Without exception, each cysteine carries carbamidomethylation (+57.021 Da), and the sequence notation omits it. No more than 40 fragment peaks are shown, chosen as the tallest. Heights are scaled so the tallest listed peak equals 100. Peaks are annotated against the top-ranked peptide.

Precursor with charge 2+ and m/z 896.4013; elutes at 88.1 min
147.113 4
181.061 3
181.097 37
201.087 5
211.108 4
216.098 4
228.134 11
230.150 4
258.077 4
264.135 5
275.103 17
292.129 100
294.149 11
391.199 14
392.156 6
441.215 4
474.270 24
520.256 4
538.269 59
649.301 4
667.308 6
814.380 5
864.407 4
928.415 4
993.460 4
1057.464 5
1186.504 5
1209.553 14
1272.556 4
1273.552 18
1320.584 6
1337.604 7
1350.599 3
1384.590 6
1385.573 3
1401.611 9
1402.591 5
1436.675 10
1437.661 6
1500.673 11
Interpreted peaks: {"147.113": "y1", "294.149": "y2", "441.215": "y3", "538.269": "y4", "667.308": "y5", "814.380": "y6", "928.415": "y7", "1057.464": "y8", "1186.504": "y9", "1273.552": "y10", "1401.611": "y11", "1500.673": "y12", "292.129": "b2", "391.199": "b3", "230.150": "y2-CH4SO", "474.270": "y4-CH4SO", "520.256": "y4-H2O", "649.301": "y5-H2O", "1337.604": "y11-CH4SO", "1384.590": "y11-NH3", "1436.675": "y12-CH4SO", "275.103": "b2-NH3", "264.135": "a2", "216.098": "internal QS", "228.134": "internal QV"}
Peptide: YQVQSQ(+0.98)ENFEPFM(+15.99)K
Confidence in the match: confident
Chemical formula: C80H114N18O27S | Precursor error: +3.3 ppm | Share of listed intensity explained: 76% | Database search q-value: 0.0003 | Source protein: Fatty acid-binding protein, liver (Fabp1, P02692) | Protein positions: 7-20 | Order not shown by the fragments: Y1-Q2

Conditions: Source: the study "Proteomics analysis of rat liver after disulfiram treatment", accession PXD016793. Origin (species): Rattus norvegicus. Conditions of this sample: strain: Sprague-Dawley; material: liver; treatment: disulfiram; dose: 100 mg/kg body weight; medium: standard diet; time: 12 weeks. Digested with trypsin. Run on Q Exactive, fragmented with HCD.